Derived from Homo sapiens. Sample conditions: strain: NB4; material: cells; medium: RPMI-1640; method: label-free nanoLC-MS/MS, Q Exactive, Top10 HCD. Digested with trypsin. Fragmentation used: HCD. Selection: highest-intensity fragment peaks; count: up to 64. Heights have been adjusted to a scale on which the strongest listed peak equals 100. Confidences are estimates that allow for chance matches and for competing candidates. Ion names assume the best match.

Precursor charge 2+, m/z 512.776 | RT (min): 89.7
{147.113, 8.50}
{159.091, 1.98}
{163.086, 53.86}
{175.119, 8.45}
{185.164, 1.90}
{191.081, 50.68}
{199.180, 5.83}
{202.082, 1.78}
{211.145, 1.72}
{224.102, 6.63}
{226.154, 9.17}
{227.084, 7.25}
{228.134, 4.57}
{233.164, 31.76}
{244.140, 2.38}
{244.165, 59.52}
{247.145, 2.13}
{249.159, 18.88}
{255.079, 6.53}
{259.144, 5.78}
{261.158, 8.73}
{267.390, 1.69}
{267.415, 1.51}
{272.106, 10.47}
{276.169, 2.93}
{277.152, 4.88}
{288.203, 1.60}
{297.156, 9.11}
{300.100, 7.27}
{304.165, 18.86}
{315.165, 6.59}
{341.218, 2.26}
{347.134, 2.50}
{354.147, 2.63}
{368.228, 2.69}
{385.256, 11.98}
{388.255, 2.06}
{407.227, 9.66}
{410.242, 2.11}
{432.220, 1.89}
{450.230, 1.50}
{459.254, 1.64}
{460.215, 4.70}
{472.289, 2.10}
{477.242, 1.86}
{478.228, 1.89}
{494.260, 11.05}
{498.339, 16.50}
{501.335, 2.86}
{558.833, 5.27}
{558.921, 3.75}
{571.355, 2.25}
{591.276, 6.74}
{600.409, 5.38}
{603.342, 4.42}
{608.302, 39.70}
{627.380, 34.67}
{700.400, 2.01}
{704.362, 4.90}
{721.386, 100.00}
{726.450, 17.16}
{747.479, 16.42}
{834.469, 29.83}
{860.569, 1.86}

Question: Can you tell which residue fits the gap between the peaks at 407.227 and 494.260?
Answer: The step is 87.033; serine (S) has residue mass 87.032 and matches it.

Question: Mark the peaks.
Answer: y1 = 147.113, y2 = 244.165, y3 = 407.227, y4 = 494.260, y5 = 608.302, y6 = 721.386, y7 = 834.469, b1 = 191.081, b2 = 304.165, y2-H2O = 226.154, y5-NH3 = 591.276, y6-NH3 = 704.362, a1 = 163.086, a2 = 276.169, int NS = 202.082, int IN = 228.134, int INS-H2O = 297.156, int INS = 315.165, int IIN = 341.218, int INSY = 478.228

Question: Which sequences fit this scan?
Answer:
1. (carb)-FIINSYPK (very high, 99%)

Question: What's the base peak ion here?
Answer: Ion: y6. m/z: 721.386. Corresponds to the last 6 residues (INSYPK), charge 1+.